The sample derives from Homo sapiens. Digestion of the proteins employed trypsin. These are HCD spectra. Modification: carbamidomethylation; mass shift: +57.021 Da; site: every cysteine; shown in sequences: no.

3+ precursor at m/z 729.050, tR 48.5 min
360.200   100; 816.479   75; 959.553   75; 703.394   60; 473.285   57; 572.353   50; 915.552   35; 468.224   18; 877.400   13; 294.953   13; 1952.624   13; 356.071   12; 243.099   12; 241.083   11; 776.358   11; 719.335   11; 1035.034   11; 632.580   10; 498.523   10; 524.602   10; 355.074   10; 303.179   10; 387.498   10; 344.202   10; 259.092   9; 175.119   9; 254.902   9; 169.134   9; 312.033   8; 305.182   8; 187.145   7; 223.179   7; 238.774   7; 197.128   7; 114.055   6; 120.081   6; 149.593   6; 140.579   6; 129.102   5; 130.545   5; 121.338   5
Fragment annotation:
y1 175.119
y3 303.179
y4 360.200
y5 473.285
y6 572.353
y7 703.394
y8 816.479
y9 915.552
b2 197.128
a2 169.134
internal EE-H2O 241.083
internal EE 259.092
internal VLM 344.202
Suggested sequence: VPEEEKDTNVQVLMVLGAGR at M+1 (probable, 90%)
Mods: none
Chemical formula: C93H158N26O32S
Theoretical neutral mass: 2183.1256 Da
Bond coverage: 9 of 19
Source protein: Protein arginine N-methyltransferase 5 (PRMT5, O14744)
Residues: 349-368
Species: Homo sapiens
Observed mass: 2184.128 Da (M+1 peak)